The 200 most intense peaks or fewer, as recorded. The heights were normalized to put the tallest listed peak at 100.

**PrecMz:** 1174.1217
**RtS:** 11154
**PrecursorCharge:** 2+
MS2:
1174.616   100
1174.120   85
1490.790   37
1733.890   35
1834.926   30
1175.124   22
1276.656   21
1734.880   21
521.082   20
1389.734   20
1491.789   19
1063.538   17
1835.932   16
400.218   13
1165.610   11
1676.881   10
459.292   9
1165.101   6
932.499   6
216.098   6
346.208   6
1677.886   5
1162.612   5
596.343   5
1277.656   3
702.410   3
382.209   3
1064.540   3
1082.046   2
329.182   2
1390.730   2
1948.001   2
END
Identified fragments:
- y3 +QAK, 346.21
- y4 +I, 459.29
- y6 +KD, 702.41
- y8 +TE, 932.50
- y9 +M, 1063.54
- y10 +V, 1162.61
- y11 +N, 1276.66
- y12 +L, 1389.73
- y13 +T, 1490.79
- y14 +W, 1676.88
- y15 +G, 1733.89
- y16 +T, 1834.93
- y17 +L, 1948.00
- y19²⁺ +SQ, 1082.05
- b4, 400.22
- y3-NH3, 329.18
- b4-H2O, 382.21
- b6-H2O, 596.34
- p-H2O²⁺, 1165.10
- p-NH3²⁺, 1165.61
- p²⁺, 1174.12
- int. SQ, 216.10
- y9+i, 1064.54
- p²⁺+i, 1174.62
- p²⁺+2i, 1175.12
- y11+i, 1277.66
- y12+i, 1390.73
- y13+i, 1491.79
- y14+i, 1677.89
- y15+i, 1734.88
- y16+i, 1835.93
Interpretation: LASQLTGWTLNVMTEKDIQAK
Match probability: 99%
Modified residues: none | Source protein: Transcription termination/antitermination protein NusA (nusA, Q88DV6) | Residues whose order the peaks leave open: L1-A2, S3-Q4, T14-E15, K16-D17, Q19-K21

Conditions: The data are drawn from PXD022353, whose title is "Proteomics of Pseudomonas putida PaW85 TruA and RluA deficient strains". The biological material was derived from Pseudomonas putida KT2440. Conditions of this sample: strain: PaW85 (KT2440 isogenic); material: whole cells; genotype: truA deletion; medium: M9 glucose + casamino acids; time: mid-log phase. Protease used: trypsin. The experiment used LTQ Orbitrap XL as its mass spectrometer.